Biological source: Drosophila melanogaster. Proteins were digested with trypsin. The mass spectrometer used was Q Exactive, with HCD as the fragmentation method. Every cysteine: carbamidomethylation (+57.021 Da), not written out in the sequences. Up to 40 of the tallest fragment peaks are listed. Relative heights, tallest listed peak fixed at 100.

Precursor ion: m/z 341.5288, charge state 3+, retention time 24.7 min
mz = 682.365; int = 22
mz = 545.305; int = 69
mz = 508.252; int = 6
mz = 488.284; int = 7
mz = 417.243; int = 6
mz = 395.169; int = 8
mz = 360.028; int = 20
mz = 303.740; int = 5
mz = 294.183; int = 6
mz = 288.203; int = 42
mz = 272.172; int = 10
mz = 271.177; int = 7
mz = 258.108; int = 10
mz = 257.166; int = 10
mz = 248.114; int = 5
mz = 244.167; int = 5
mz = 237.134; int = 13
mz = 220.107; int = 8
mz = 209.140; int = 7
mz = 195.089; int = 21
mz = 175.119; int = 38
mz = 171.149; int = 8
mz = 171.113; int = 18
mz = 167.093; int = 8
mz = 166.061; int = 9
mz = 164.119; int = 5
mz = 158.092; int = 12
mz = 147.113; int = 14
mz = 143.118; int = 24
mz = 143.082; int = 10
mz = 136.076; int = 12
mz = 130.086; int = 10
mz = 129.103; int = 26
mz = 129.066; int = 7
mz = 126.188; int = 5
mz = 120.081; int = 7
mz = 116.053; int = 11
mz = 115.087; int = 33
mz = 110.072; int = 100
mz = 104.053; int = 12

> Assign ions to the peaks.
175.119  y1
288.203  y2
417.243  y3
488.284  y4
545.305  y5
682.365  y6
143.082  b2
158.092  y1-NH3
271.177  y2-NH3
115.087  a2
129.066  internal-GA
143.118  internal-AV-CO
167.093  internal-HG-CO
171.113  internal-AV
195.089  internal-HG
209.140  internal-VH-CO
237.134  internal-VH
258.108  internal-GAE
395.169  internal-HGAE
110.072  imm. H

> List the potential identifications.
AAVVHGAELR
How sure: high, 99%

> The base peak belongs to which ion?
m/z 110.072 is assigned as imm. H, that is, the immonium ion of histidine.